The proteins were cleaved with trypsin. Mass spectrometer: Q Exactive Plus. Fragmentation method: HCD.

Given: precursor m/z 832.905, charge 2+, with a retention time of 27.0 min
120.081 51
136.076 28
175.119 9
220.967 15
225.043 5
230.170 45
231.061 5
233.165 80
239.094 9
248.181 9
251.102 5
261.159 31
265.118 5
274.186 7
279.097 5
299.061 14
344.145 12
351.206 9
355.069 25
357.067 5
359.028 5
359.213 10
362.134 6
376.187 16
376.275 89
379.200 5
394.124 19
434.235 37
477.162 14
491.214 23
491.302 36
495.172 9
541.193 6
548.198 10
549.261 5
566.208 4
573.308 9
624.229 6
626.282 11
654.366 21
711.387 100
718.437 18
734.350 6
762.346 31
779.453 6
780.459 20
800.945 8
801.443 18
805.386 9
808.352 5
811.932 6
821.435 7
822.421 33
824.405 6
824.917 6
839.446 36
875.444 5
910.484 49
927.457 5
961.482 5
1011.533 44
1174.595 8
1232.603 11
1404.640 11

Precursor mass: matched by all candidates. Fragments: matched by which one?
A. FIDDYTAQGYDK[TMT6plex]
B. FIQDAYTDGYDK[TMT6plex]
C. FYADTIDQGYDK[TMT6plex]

A fits best. Matched fragment ions of the b and y series: 12 for A, 7 for B and 5 for C.

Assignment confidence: 0.99
Labelled peaks: 376.275 = y1+, 491.302 = y2+, 654.366 = y3+, 711.387 = y4+, 839.446 = y5+, 910.484 = y6+, 1011.533 = y7+, 1174.595 = y8+, 1404.640 = y10+, 261.159 = b2+, 376.187 = b3+, 491.214 = b4+, 821.435 = y5-H2O+, 822.421 = y5-NH3+, 808.352 = b7-H2O+, 233.165 = a2+, 231.061 = internal DD, 251.102 = internal DY-CO, 265.118 = internal YT, 279.097 = internal DY, 344.145 = internal IDD, 394.124 = internal DDY, 495.172 = internal DDYT, 120.081 = imm(F), 136.076 = imm(Y), 230.170 = whole tag